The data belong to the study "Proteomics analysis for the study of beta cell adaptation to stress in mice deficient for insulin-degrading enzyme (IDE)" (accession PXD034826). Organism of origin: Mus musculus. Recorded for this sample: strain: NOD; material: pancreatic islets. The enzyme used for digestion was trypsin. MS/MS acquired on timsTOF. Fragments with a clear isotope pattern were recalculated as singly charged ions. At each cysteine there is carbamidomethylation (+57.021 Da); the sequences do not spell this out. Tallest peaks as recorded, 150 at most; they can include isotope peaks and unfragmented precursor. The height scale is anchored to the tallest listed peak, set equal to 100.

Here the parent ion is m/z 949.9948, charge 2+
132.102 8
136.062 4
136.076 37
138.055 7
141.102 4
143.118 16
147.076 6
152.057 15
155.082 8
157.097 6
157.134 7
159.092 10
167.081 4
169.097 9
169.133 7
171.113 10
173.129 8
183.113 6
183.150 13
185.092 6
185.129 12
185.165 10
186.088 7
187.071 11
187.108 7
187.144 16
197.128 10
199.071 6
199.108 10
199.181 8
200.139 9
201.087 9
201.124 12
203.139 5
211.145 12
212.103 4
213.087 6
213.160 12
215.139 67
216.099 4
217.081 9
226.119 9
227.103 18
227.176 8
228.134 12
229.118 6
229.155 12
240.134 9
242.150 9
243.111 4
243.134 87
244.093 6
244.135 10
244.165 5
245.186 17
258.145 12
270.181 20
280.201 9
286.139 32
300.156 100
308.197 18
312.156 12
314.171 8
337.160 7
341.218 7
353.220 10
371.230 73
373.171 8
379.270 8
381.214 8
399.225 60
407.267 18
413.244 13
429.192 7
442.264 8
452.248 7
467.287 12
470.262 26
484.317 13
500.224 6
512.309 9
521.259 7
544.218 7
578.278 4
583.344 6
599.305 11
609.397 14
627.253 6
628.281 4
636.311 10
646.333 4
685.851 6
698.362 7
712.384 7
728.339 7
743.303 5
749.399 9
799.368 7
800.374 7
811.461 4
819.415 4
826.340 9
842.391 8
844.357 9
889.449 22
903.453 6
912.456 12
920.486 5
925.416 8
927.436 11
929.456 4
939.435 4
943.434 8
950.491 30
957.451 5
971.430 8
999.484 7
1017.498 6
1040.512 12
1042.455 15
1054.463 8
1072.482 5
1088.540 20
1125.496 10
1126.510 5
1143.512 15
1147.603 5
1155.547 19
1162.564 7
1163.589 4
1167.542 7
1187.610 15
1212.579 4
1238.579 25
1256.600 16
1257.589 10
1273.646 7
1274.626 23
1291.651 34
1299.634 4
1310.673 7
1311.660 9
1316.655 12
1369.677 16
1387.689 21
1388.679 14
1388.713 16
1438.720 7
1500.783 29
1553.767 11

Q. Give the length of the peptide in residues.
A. A total of 17 residues.

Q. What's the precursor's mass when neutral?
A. M = (m/z − 1.00728) × 2 = 1897.975 Da.

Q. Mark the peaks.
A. 132.102 y1+, 245.186 y2+, 889.449 y7+, 1017.498 y8+, 1088.540 y9+, 1187.610 y10+, 1316.655 y11+, 1387.689 y12+, 1500.783 y13+, 243.134 b2+, 300.156 b3+, 399.225 b4+, 512.309 b5+, 583.344 b6+, 712.384 b7+, 811.461 b8+, 1147.603 b11+, 1310.673 b12+, 1438.720 b13+, 1553.767 b14+, 227.176 y2-H2O+, 999.484 y8-H2O+, 1299.634 y11-NH3+, 1369.677 y12-H2O+, 381.214 b4-H2O+, 215.139 a2+, 371.230 a4+, 484.317 a5+, 270.181 GVL internal, 286.139 EGV internal, 314.171 LAE internal, 337.160 AQH internal, 341.218 GVLA internal, 429.192 QHY internal, 500.224 AQHY internal, 544.218 HYQD internal, 136.076 imm. Y, 244.135 b2+ M+1

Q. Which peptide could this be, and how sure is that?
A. LEGVLAEVAQHYQDTLI
Estimated confidence: firm

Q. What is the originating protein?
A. Ras GTPase-activating-like protein IQGAP1 (Iqgap1, Q9JKF1), residues 568 to 584.

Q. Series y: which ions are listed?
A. y1, y2, y7, y8, y9, y10, y11, y12 and y13.